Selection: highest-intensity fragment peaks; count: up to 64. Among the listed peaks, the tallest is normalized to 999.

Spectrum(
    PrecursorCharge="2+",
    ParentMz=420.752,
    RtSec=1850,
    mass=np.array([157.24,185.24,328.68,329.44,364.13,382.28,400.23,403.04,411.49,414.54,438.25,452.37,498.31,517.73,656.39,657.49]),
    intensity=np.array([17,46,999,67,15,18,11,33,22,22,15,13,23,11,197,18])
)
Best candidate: IAPGVVER
Confidence: 90%
Lower-ranked matches: none
Mods: none; Chemical formula: C37H65N11O11; Matched intensity: 86%; Bonds covered: 2 of 7; Protein match: ATP synthase subunit alpha (atpA, A0A1E7YX58); Residues: 133-140; Species: Acidithiobacillus caldus; Stretches of unproven order: I1-A2, P3-V5, V6-R8
Peak annotations: b2 185.24 | y6++ 328.68 | y3 403.04 | b5 438.25 | y6 656.39 | y6 isotope 657.49

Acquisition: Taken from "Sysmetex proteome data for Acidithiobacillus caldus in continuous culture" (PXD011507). Organism: Acidithiobacillus caldus. Reference proteome of the acidophilic sulfur-oxidising bacterium Acidithiobacillus caldus grown axenically in continuous culture, part of a biomining project studying planktonic and biofilm cells of single and mixed acidophile cultures on chalcopyrite. Acetone-precipitated proteins dissolved in urea/thiourea, reduced with DTT, alkylated with iodoacetamide, digested with LysC then trypsin, desalted on STAGE tips; nano-LC with a 180 min gradient, Orbitrap MS/MS, positive mode, data-dependent acquisition. Recorded for this sample: strain: DSM 8584; genome: GCF_000175575.2; setting: axenic continuous culture, 38 °C; medium: Mackintosh basal salt medium with 5 mM potassium tetrathionate, pH 2.0. Proteolysis was carried out with trypsin. Which instrument and fragmentation? LTQ Orbitrap Elite and CID. Low-resolution MS/MS; allow 0.5 m/z on fragment masses.